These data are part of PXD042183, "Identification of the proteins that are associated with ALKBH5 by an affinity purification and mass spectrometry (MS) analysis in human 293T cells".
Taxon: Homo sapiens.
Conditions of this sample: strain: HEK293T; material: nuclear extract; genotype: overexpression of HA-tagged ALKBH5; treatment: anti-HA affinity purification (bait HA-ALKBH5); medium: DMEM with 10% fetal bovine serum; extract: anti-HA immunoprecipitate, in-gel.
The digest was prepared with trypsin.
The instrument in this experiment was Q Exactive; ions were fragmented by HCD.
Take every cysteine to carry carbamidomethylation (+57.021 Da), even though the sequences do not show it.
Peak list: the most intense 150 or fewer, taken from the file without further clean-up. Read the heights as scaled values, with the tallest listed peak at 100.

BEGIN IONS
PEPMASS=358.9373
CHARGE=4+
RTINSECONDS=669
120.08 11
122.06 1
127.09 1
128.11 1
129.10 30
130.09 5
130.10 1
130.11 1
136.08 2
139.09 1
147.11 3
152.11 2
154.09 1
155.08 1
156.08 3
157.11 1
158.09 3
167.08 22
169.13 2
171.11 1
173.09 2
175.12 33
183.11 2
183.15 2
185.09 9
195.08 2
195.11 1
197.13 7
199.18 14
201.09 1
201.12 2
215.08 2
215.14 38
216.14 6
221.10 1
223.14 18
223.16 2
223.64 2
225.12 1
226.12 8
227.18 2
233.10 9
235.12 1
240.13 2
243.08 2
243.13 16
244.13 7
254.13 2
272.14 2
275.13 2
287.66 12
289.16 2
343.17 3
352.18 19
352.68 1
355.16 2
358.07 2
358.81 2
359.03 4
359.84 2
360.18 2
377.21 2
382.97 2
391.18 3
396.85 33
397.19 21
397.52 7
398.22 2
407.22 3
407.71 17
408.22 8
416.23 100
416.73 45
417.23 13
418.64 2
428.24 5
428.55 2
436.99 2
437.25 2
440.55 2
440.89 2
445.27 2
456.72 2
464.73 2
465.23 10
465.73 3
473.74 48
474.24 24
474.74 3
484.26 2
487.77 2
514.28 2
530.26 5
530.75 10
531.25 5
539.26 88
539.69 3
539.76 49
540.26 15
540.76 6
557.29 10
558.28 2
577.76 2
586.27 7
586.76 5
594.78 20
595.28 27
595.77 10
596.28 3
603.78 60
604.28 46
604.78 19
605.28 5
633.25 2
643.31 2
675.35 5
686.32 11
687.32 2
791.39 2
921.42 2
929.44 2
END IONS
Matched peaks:
mz,ion
175.12,y1+ +R
445.27,y3+ +NR
223.14,y3++
287.66,y4++ +E
352.18,y5++ +E
235.12,y5+++
416.23,y6++ +K
473.74,y7++ +D
539.26,y8++ +M
603.78,y9++ +E
440.55,y10+++ +L
227.18,b2+ +IL
157.11,y1-H2O+
158.09,y1-NH3+
428.24,y3-NH3+
557.29,y4-NH3+
686.32,y5-NH3+
343.17,y5-H2O++
407.22,y6-H2O++
407.71,y6-NH3++
464.73,y7-H2O++
465.23,y7-NH3++
530.26,y8-H2O++
530.75,y8-NH3++
594.78,y9-H2O++
595.28,y9-NH3++
199.18,a2+
215.14,internal LE-CO
225.12,internal LE-H2O
243.13,internal LE
244.13,internal DK
216.14,internal LE-CO iso1
223.64,y3++ iso1
352.68,y5++ iso1
408.22,y6-NH3++ iso1
416.73,y6++ iso1
417.23,y6++ iso2
440.89,y10+++ iso1
465.73,y7-NH3++ iso1
474.24,y7++ iso1
474.74,y7++ iso2
531.25,y8-NH3++ iso1
539.76,y8++ iso1
540.26,y8++ iso2
540.76,y8++ iso3
595.77,y9-NH3++ iso1
604.28,y9++ iso1
604.78,y9++ iso2
605.28,y9++ iso3
687.32,y5-NH3+ iso1
Suggested sequence: ILEMDKEENRR 99%
Modifications: none
Chemical formula: C58H101N19O21S
Monoisotopic mass: 1431.7140 Da
Precursor mass error: +4.2 ppm
From protein: RNA demethylase ALKBH5 (ALKBH5, Q6P6C2)
Precursor neutral mass: 1431.720 Da
Stretches of unproven order: N9-R10